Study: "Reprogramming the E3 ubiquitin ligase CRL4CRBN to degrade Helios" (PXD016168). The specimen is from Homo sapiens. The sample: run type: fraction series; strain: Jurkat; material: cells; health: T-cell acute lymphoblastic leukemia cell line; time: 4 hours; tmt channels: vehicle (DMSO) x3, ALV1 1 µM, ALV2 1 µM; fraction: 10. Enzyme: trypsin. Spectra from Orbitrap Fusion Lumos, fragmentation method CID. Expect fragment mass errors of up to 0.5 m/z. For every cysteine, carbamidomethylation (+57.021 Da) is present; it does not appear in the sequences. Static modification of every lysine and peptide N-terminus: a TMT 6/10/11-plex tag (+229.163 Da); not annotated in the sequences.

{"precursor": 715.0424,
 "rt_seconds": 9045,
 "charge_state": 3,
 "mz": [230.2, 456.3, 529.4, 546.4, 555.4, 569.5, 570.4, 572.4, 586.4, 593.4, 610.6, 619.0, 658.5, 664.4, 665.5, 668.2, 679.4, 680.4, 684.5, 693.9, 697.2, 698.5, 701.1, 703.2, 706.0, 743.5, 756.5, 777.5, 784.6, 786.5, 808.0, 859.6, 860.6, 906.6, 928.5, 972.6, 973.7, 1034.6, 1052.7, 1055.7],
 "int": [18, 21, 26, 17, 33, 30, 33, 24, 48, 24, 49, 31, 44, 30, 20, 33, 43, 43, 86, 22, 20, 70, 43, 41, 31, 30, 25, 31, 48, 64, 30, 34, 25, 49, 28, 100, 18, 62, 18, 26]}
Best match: YAEALEQHWQELQLR
Confidence: 0.99
Modified residues: only the fixed ones
Formula: C94[13C]4H148N25[15N]O28
Precursor mass error: -0.3 ppm
Share of listed intensity explained: 48%
Bond coverage: 10 of 14
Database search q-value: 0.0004
From protein: Tonsoku-like protein (TONSL, Q96HA7)
Residues: 43-57
Taxon: Homo sapiens
Measured neutral mass: 2142.105 Da
Residues the ladder does not order: Y1-E3, L12-Q13, L14-R15
Explained peaks: y10+++ 456.3, y4 529.4, y8-H2O++ 546.4, y8++ 555.4, b8++ 586.4, b3 593.4, y5 658.5, b4 664.4, b9++ 679.4, b10++ 743.5, b5 777.5, y6 786.5, b11++ 808.0, b6 906.6, b13++ 928.5, y7 972.6, y7 13C 973.7, b7 1034.6